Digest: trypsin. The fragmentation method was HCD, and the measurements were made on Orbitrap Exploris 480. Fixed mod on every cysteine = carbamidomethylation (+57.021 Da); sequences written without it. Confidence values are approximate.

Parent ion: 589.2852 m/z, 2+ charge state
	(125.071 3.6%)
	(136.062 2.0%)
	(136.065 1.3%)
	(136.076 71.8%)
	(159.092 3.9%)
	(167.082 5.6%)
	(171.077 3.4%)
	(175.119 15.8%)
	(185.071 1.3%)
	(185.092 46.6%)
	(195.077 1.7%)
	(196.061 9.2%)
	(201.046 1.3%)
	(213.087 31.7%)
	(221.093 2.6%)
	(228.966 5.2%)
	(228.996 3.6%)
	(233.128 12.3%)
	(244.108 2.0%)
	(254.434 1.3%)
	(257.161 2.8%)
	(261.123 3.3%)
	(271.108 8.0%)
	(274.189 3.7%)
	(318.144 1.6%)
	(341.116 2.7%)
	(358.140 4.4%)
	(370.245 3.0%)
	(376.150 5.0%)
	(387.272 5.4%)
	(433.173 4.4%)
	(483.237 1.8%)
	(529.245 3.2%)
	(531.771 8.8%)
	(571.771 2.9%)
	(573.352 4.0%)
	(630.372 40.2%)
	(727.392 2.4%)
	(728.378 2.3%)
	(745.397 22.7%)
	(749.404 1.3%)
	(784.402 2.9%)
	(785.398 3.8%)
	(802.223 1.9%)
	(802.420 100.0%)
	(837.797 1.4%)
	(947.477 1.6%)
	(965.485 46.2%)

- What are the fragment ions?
  136.076 (immonium Y) | 159.092 (immonium W) | 175.119 (y1) | 185.092 (a2) | 195.077 (b2-H2O) | 213.087 (b2) | 221.093 (int YG) | 233.128 (int PY-CO) | 244.108 (int GW) | 257.161 (y2-NH3) | 261.123 (int PY) | 274.189 (y2) | 318.144 (int PYG) | 358.140 (b3-H2O) | 370.245 (y3-NH3) | 376.150 (b3) | 387.272 (y3) | 433.173 (b4) | 531.771 (y9(2+)) | 573.352 (y4) | 630.372 (y5) | 728.378 (y6-NH3) | 745.397 (y6) | 785.398 (y7-NH3) | 802.420 (y7) | 965.485 (y8)

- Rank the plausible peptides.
  1) DPYGN[+0.9840]GWLVR - confident

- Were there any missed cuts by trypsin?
  The peptide contains none.